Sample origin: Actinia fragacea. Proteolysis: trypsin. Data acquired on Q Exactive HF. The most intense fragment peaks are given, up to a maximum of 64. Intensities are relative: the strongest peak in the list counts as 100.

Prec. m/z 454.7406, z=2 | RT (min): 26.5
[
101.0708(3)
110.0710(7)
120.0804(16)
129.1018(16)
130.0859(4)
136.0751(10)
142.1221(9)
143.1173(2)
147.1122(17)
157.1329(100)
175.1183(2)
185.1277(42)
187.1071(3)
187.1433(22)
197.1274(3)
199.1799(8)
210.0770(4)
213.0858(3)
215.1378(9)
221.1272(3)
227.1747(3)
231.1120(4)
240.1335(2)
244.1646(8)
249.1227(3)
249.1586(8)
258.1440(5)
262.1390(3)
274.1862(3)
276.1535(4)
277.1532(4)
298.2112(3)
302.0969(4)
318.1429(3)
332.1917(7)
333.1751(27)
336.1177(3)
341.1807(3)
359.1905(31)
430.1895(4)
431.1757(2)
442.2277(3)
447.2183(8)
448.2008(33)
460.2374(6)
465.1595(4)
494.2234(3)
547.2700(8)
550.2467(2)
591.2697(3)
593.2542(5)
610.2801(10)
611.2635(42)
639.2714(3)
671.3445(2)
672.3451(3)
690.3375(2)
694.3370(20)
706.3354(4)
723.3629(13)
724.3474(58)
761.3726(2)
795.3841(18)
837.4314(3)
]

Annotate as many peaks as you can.
147.11 (y1), 262.14 (y2), 359.19 (y3), 460.24 (y4), 547.27 (y5), 694.34 (y6), 795.38 (y7), 215.14 (b2), 129.10 (y1-H2O), 130.09 (y1-NH3), 341.18 (y3-H2O), 442.23 (y4-H2O), 197.13 (b2-H2O), 187.14 (a2), 120.08 (Imm-F)

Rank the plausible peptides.
ITFSTPDK (99%)
Apparently also in the isolation window: ALLYDGQK, charge 2, m/z 454.25; its peaks: 185.13 (b2), 298.21 (b3), 332.19 (y3), 447.22 (y4), 610.28 (y5), 723.36 (y6)